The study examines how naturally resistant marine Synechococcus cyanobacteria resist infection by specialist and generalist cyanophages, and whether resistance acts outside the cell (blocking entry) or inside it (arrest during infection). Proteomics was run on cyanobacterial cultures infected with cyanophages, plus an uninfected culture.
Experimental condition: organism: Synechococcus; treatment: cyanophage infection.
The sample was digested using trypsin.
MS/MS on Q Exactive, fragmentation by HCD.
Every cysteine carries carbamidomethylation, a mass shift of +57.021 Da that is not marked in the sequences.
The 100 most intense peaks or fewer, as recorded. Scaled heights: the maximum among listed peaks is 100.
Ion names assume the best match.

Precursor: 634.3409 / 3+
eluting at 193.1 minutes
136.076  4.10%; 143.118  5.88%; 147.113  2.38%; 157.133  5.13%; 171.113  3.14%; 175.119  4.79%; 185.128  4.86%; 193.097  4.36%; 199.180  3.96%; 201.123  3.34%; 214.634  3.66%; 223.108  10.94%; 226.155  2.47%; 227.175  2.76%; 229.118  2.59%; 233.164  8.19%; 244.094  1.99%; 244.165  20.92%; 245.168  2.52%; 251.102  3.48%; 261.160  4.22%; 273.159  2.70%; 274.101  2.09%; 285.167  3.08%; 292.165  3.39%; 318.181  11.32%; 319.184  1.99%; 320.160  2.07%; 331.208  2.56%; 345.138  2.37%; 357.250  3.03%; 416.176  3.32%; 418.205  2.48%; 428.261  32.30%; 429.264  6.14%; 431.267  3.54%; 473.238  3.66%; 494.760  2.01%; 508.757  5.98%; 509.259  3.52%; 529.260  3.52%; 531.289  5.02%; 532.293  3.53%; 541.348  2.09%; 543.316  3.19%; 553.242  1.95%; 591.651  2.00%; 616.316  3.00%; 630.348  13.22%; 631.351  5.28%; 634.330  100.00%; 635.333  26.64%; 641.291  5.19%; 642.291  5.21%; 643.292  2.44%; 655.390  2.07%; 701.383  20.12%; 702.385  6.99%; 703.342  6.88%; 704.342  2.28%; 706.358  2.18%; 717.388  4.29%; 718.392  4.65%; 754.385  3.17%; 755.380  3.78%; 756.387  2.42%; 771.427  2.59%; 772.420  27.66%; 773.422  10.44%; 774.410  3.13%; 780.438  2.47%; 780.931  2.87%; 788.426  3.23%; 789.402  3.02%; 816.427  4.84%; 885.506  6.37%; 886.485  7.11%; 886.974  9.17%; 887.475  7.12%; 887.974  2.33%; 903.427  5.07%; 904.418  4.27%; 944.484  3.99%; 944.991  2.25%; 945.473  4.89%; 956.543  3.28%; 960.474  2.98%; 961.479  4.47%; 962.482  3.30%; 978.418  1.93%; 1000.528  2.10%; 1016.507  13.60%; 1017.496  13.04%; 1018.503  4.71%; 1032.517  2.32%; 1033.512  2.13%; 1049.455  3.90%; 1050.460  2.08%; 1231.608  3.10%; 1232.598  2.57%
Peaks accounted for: 147.11 y1 +K; 244.17 y2 +P; 357.25 y3 +I; 543.32 y5 +AD; 630.35 y6 +S; 701.38 y7 +A; 772.42 y8 +A; 885.51 y9 +I; 956.54 y10 +A; 703.34 b6; 816.43 b7 +I; 945.47 b8 +E; 473.24 b8²⁺; 1016.51 b9 +A; 508.76 b9²⁺; 226.16 y2-H2O; 706.36 b14-H2O²⁺; 274.10 int. SAD; 345.14 int. ASAD; 245.17 y2 13C; 509.26 b9²⁺ 13C; 631.35 y6 13C; 702.39 y7 13C; 704.34 b6 13C; 773.42 y8 13C
Interpretation: MNKSELIEAIAASADIPK
Reliability: very high, 99%
Elemental formula: C82H141N21O28S; Theoretical neutral mass: 1899.9976 Da; Precursor error: +1.7 ppm; Intensity explained: 29%; Cleavages seen: 11 of 17; Precursor neutral mass: 1900.001 Da